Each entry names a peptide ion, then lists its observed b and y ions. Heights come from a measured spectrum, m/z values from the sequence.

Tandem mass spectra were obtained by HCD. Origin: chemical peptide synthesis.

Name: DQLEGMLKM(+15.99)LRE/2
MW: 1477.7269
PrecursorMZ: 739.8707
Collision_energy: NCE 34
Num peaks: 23
148.060 7 y1
244.093 100 b2
304.162 5 y2
357.177 19 b3
417.246 6 y3
458.234 1 b8++
468.754 1 y7++
486.219 3 b4
497.265 12 y8++
543.241 3 b5
561.786 10 y9++
564.281 10 y4
618.328 18 y10++
666.344 3 b11++
674.281 2 b6
682.357 5 y11++
692.376 10 y5
787.365 1 b7
805.460 10 y6
936.501 4 y7
993.522 21 y8
1122.565 15 y9
1235.649 7 y10

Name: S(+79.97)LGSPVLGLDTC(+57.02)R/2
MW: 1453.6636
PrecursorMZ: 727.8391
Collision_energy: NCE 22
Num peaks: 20
175.119 2 y1
281.090 9 b2
335.150 3 y2
338.111 4 b3
425.143 29 b4
436.197 7 y3
515.771 62 y9++
551.224 21 y4
559.287 26 y10++
587.798 14 y11++
621.264 10 b6
664.308 15 y5
721.330 68 y6
734.348 4 b7
834.414 45 y7
904.454 2 b9
933.482 3 y8
1030.535 100 y9
1117.567 15 y10
1174.589 12 y11

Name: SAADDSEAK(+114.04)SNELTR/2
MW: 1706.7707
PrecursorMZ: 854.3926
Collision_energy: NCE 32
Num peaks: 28
159.076 38 b2
175.119 12 y1
230.114 14 b3
276.167 15 y2
345.140 10 b4
389.251 18 y3
460.167 11 b5
481.257 4 y7++
516.775 7 y8++
518.293 9 y4
547.199 5 b6
624.813 6 y10++
632.336 20 y5
676.242 4 b7
682.326 6 y11++
719.368 100 y6
739.840 6 y12++
747.279 4 b8
775.358 12 y13++
810.877 3 y14++
961.506 56 y7
989.417 7 b9
1032.543 70 y8
1161.586 38 y9
1248.618 38 y10
1363.645 21 y11
1478.672 17 y12
1549.709 6 y13

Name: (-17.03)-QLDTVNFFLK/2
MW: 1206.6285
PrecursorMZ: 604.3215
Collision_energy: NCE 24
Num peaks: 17
147.113 23 y1
225.123 10 b2
260.197 13 y2
340.150 12 b3
407.265 16 y3
434.750 4 y7++
441.198 43 b4
492.263 5 y8++
540.266 14 b5
554.334 16 y4
654.309 4 b6
668.377 100 y5
767.445 41 y6
801.378 16 b7
868.493 11 y7
948.446 8 b8
983.520 7 y8

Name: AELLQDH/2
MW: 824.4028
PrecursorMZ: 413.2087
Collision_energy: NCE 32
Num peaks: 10
156.077 100 y1
201.087 98 b2
256.627 6 y4++
271.104 95 y2
313.169 2 y5++
314.171 10 b3
399.162 41 y3
512.246 71 y4
625.330 52 y5
754.373 6 y6